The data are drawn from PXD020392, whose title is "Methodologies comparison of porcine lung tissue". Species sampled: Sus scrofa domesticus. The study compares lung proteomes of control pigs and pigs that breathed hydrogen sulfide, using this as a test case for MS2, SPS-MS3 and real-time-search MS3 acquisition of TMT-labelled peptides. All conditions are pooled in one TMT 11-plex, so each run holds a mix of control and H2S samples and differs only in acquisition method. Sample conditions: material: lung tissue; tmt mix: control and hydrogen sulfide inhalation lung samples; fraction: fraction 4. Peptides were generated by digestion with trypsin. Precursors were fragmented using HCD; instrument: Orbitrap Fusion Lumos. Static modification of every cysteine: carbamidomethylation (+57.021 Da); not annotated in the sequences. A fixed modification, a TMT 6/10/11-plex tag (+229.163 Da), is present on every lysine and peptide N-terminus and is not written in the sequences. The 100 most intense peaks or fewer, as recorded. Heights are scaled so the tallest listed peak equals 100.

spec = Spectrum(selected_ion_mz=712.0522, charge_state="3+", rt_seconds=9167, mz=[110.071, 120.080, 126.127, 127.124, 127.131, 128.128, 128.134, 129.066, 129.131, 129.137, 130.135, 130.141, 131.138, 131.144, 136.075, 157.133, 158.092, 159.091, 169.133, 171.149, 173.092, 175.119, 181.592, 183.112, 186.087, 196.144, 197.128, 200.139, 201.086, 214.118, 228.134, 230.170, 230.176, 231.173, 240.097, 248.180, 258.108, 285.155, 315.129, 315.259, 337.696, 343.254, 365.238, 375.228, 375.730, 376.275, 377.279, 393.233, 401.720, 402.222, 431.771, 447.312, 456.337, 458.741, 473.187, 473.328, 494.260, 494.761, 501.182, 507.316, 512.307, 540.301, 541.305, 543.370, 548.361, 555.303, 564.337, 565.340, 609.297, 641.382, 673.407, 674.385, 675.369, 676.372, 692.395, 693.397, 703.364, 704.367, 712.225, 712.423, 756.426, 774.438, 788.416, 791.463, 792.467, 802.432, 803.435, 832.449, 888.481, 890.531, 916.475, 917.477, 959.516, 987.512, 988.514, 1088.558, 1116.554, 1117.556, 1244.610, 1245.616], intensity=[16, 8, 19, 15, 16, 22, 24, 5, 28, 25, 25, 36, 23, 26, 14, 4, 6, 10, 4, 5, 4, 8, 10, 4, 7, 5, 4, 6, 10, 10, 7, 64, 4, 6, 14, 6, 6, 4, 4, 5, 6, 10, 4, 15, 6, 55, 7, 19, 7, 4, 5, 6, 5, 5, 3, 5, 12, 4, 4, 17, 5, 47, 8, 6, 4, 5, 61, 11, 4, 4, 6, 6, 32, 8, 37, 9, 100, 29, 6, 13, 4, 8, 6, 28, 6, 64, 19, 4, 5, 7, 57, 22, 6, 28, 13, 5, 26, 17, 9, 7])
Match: YFYVNAEQVVQGMK
Chance of being right: 0.99
Elemental formula: C93[13C]8H154N20[15N]2O26S
Calculated monoisotopic mass: 2133.1334 Da
Intensity explained: 83%
Cleavages seen: 13 of 13
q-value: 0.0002
From protein: Thioredoxin domain-containing protein 12 (TXNDC12, A0A4X1WAN2)
Position in protein: 138-151
Organism: Sus scrofa
Order taken from the database: none
Fragment ions:
- b3+, 703.364
- whole tag, 230.170
- b4+, 802.432
- y3+, 564.337
- b5+, 916.475
- y1+, 376.275
- b2+, 540.301
- y4+, 692.395
- tag reporter, 130.141
- a3+, 675.369
- b3+ M+1, 704.367
- tag reporter, 129.131
- b6+, 987.512
- y5+, 791.463
- b7+, 1116.554
- tag reporter, 131.144
- tag reporter, 129.137
- tag reporter, 130.135
- tag reporter, 128.134
- tag reporter, 131.138
- b5+ M+1, 917.477
- tag reporter, 128.128
- b4+ M+1, 803.435
- b1+, 393.233
- tag reporter, 126.127
- y2+, 507.316
- b7+ M+1, 1117.556
- tag reporter, 127.131
- tag reporter, 127.124
- immonium Y, 136.075
- int EQ-H2O, 240.097
- b6+ M+1, 988.514
- y3+ M+1, 565.340
- int AE, 201.086
- int VN, 214.118
- b8+, 1244.610
- y4+ M+1, 693.397
- y5-NH3+, 774.438
- immonium F, 120.080
- a3+ M+1, 676.372
- b2+ M+1, 541.305
- y1+ M+1, 377.279
- b8+ M+1, 1245.616
- int NA, 186.087
- y6+, 890.531
- int QV, 228.134
- y5+ M+1, 792.467
- int QV-CO, 200.139
- int EQ, 258.108
- y4-H2O+, 674.385
- a6+, 959.516
- whole tag M+1, 231.173
- int NA-CO, 158.092
- a2+, 512.307
- a7+, 1088.558
- a5+, 888.481
- int NAE, 315.129
- a1+, 365.238
- int AE-CO, 173.092
- int VNA, 285.155